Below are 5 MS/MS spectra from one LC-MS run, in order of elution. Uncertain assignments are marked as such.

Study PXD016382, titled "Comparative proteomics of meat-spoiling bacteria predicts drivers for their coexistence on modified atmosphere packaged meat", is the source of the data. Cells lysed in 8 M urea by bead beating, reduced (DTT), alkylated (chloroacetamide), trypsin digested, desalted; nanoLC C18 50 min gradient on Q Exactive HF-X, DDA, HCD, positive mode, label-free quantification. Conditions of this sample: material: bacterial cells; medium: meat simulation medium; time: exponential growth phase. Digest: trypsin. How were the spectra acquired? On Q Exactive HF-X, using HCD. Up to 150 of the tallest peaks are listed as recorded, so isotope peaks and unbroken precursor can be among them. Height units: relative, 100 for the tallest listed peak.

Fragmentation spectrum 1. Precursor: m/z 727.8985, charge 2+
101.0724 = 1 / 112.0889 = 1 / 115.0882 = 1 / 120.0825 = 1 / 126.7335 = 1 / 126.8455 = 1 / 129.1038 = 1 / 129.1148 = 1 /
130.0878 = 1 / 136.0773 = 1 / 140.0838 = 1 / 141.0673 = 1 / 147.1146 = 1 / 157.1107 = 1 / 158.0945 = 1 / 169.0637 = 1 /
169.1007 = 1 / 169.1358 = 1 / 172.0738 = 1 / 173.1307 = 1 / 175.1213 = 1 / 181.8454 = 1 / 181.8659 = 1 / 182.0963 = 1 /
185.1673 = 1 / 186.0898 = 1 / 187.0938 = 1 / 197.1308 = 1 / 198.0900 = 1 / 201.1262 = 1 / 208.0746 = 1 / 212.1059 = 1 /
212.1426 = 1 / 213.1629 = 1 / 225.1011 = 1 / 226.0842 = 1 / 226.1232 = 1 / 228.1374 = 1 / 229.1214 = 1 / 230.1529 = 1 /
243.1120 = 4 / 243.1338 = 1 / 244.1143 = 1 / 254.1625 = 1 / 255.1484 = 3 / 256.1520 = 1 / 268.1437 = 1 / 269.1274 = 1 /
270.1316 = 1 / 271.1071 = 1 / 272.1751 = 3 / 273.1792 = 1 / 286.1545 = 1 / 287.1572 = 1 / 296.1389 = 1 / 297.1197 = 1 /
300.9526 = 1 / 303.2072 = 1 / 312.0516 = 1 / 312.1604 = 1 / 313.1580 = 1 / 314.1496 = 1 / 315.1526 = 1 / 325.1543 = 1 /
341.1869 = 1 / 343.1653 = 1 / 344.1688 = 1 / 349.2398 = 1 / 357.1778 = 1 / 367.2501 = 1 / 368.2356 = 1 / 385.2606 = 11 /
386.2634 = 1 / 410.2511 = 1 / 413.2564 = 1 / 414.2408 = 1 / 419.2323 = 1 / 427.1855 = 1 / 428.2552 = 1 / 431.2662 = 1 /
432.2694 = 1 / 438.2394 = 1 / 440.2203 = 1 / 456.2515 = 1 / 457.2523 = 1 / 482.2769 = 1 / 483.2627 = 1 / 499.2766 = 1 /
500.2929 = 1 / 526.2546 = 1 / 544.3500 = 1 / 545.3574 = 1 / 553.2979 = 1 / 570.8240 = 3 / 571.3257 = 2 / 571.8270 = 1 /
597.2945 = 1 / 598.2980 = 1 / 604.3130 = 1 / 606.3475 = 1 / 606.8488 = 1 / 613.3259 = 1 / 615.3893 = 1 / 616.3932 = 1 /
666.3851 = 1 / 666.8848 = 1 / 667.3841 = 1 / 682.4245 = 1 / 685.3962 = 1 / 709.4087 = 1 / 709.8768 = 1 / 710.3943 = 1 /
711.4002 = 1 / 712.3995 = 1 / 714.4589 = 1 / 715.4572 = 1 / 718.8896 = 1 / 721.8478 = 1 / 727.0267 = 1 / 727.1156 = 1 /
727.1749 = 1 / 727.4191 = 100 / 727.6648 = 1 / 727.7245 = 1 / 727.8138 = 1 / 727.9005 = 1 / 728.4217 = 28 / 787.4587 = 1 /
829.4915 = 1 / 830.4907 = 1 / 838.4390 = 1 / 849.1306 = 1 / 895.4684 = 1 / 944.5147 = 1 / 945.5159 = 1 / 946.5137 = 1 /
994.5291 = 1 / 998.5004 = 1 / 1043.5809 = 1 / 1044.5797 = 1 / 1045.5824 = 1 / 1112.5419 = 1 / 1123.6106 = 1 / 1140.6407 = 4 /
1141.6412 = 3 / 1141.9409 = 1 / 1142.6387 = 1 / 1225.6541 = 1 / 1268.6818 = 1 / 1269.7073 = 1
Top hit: unknown

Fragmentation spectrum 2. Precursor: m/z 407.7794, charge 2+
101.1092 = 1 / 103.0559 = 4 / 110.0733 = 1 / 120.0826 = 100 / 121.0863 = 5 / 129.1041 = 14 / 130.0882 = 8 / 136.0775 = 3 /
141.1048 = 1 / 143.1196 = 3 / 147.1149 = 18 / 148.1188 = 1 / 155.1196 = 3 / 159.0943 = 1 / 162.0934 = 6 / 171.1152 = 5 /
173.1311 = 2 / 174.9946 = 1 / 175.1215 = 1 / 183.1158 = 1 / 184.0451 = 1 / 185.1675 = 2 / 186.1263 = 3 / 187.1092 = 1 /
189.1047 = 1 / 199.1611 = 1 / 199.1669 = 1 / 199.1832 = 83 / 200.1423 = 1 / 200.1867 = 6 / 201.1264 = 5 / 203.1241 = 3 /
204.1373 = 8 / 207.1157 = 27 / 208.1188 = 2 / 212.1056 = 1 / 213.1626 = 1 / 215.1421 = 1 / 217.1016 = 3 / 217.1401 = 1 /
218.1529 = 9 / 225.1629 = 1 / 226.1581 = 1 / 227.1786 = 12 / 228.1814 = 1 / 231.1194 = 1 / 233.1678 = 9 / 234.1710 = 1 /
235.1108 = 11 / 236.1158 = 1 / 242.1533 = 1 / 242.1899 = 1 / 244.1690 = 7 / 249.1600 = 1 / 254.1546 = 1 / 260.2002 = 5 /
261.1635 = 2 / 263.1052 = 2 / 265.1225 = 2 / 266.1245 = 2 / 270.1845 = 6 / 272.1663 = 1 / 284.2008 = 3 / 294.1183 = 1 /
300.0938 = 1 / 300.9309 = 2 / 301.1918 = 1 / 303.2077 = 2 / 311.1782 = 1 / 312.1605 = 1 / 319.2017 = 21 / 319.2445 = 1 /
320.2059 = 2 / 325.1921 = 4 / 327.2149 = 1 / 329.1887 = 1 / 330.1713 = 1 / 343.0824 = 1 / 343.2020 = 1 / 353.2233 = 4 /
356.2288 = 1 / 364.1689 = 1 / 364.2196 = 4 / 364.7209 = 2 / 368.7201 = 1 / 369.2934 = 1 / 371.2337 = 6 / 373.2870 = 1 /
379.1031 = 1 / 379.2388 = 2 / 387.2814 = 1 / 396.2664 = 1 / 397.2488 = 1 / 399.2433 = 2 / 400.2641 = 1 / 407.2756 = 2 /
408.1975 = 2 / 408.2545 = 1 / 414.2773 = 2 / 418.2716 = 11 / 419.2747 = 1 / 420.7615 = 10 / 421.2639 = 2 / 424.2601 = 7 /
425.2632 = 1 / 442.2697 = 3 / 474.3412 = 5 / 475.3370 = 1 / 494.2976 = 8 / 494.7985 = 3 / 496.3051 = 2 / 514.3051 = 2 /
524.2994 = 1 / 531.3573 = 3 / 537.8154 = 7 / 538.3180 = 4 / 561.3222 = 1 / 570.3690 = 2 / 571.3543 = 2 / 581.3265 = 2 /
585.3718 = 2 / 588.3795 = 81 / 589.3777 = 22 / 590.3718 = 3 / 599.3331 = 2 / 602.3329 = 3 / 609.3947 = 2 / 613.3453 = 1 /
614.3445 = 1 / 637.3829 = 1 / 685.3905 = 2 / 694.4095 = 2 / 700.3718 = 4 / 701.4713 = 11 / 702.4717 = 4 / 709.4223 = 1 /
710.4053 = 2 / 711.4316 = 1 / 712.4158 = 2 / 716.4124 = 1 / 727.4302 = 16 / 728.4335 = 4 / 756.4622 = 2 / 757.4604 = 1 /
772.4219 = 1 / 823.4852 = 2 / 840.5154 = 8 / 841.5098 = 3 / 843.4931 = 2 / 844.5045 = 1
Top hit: LIGIVTAK 95%
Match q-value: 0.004
Peak assignments: 101.1092 -> immonium K, 129.1041 -> y1-H2O, 130.0882 -> y1-NH3, 147.1149 -> y1, 148.1188 -> y1 isotope, 199.1832 -> a2, 200.1423 -> y2-H2O, 200.1867 -> a2 isotope, 201.1264 -> y2-NH3, 218.1529 -> y2, 227.1786 -> b2, 228.1814 -> b2 isotope, 254.1546 -> internal VTA-H2O, 270.1845 -> internal GIV, 272.1663 -> internal VTA, 284.2008 -> b3, 301.1918 -> y3-H2O, 319.2017 -> y3, 320.2059 -> y3 isotope, 371.2337 -> internal GIVT, 400.2641 -> y4-H2O, 418.2716 -> y4, 419.2747 -> y4 isotope, 531.3573 -> y5, 570.3690 -> y6-H2O, 571.3543 -> y6-NH3, 588.3795 -> y6, 589.3777 -> y6 isotope, 701.4713 -> y7, 702.4717 -> y7 isotope

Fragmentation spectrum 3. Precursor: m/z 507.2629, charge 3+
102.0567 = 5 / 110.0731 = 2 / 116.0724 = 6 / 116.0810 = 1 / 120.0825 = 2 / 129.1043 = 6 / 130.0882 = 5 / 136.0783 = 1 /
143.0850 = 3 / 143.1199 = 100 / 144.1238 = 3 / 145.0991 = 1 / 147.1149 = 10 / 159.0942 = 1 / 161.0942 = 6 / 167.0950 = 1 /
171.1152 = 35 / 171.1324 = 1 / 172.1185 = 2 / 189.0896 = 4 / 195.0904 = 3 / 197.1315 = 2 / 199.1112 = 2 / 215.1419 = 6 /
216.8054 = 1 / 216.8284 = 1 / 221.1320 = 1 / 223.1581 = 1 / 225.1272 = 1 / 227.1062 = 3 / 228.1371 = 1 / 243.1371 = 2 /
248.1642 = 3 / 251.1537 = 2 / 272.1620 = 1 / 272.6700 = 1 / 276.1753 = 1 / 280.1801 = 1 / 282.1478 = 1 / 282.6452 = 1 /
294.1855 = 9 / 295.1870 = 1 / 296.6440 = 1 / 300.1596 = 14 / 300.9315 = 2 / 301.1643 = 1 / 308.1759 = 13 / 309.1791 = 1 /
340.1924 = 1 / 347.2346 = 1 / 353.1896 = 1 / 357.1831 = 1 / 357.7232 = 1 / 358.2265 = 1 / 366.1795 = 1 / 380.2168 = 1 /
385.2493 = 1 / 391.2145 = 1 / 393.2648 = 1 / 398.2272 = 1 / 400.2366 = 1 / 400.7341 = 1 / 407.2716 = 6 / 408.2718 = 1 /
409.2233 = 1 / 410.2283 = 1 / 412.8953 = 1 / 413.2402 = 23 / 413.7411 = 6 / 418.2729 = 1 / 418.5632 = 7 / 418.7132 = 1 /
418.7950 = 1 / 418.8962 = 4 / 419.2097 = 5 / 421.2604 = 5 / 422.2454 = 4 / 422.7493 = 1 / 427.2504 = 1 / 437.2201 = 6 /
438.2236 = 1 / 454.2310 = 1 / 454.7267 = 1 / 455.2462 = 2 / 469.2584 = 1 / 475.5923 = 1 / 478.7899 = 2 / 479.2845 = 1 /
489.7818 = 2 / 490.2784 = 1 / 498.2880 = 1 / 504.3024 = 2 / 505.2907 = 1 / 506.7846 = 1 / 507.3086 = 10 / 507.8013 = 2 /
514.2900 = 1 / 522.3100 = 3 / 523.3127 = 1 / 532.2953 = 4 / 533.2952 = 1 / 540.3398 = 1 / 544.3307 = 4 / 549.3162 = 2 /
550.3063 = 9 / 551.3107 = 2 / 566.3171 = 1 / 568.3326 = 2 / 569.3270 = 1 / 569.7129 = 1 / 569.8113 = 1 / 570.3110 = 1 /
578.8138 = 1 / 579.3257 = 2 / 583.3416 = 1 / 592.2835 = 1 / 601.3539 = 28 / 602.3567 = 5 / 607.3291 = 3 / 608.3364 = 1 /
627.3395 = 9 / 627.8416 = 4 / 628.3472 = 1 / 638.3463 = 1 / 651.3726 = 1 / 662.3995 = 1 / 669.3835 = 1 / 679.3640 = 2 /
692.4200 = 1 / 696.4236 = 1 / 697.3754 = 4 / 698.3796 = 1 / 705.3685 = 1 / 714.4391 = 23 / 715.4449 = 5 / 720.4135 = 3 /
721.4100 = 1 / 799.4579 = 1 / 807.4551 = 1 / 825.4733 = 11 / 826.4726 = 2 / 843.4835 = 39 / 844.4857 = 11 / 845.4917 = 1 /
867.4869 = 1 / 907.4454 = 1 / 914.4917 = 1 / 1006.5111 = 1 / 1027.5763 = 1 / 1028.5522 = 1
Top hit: none found

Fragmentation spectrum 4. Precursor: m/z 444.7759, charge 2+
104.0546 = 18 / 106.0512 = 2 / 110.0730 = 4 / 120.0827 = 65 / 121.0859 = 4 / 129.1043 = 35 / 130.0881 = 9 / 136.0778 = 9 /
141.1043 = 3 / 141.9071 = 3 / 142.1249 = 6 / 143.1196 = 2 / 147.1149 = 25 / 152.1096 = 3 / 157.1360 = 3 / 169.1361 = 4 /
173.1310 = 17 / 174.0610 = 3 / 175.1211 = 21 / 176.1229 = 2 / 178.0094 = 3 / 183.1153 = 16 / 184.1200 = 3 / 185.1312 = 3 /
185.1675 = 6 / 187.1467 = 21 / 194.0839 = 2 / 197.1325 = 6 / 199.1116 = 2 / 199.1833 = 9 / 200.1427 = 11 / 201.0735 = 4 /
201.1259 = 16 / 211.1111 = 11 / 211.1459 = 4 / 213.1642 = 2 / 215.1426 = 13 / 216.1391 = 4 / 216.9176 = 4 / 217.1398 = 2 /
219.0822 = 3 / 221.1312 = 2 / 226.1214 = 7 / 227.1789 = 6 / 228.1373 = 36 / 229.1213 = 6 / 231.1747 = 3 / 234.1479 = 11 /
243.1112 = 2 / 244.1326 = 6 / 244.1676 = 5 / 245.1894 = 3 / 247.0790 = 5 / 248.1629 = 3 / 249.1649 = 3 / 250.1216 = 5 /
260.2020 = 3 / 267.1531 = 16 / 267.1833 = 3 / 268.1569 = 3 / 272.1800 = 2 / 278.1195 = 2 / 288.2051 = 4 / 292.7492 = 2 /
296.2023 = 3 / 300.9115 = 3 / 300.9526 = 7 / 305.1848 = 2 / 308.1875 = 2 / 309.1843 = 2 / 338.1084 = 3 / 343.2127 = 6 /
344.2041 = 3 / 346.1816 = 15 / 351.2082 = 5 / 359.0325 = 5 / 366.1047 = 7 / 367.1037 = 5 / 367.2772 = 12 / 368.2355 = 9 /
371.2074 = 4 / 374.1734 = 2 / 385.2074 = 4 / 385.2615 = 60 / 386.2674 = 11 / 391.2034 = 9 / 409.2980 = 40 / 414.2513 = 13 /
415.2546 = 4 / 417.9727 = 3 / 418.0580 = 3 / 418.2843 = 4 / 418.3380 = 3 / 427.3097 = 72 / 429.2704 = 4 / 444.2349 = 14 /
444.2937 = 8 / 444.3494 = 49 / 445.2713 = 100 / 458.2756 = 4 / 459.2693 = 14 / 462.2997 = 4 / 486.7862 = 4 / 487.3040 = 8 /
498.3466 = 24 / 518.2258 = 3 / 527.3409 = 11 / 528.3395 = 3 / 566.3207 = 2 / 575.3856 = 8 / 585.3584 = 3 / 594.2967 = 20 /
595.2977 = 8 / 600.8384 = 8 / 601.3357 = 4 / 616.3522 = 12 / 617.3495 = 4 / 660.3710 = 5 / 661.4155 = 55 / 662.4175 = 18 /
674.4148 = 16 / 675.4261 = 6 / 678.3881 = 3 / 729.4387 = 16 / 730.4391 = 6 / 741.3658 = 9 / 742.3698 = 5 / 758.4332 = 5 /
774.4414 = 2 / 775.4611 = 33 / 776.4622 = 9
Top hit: LNYLPLR 95%
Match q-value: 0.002
Peak assignments: 136.0778 -> immonium Y, 175.1211 -> y1, 176.1229 -> y1 isotope, 200.1427 -> a2, 211.1111 -> b2-NH3, 228.1373 -> b2, 288.2051 -> y2, 368.2355 -> y3-NH3, 374.1734 -> b3-NH3, 385.2615 -> y3, 386.2674 -> y3 isotope, 391.2034 -> b3, 498.3466 -> y4, 661.4155 -> y5, 662.4175 -> y5 isotope, 758.4332 -> y6-NH3, 775.4611 -> y6, 776.4622 -> y6 isotope

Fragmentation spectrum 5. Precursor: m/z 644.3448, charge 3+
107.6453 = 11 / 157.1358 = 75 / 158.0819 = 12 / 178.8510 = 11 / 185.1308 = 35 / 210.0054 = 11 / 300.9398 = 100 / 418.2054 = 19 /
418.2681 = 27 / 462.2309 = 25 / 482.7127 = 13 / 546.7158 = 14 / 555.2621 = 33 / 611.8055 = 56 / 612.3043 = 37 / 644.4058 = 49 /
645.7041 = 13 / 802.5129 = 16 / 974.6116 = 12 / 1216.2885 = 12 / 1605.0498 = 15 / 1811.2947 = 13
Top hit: no reliable match